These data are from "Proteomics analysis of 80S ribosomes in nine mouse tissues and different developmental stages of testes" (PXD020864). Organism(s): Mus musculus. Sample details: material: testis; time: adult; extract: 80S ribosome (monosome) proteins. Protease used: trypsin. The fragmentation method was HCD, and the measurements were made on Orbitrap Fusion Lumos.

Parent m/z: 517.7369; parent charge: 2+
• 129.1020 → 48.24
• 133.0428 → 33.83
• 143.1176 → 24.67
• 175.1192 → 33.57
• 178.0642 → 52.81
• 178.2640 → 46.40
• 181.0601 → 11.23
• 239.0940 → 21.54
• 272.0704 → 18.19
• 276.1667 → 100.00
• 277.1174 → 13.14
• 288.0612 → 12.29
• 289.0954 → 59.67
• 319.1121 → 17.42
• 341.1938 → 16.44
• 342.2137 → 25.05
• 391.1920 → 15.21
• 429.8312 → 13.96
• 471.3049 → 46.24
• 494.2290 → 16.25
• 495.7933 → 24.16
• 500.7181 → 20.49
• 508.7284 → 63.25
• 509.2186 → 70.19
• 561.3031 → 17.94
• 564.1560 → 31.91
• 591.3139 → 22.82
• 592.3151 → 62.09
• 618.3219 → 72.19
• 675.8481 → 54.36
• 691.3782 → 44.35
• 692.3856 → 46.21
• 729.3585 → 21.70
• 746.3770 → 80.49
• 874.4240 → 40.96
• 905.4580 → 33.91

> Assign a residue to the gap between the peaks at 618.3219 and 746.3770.
Gap 128.0551: glutamine (Q), residue mass 128.0586.

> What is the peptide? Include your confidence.
C(cam)QQGGIDTR 99%

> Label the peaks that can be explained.
y1 = 175.1192, y2 = 276.1667, y3 = 391.1920, y5 = 561.3031, y6 = 618.3219, y7 = 746.3770, y8 = 874.4240, b2 = 289.0954, y7-NH3 = 729.3585, b2-NH3 = 272.0704, a1 = 133.0428, precursor-H2O++ = 508.7284, precursor-NH3++ = 509.2186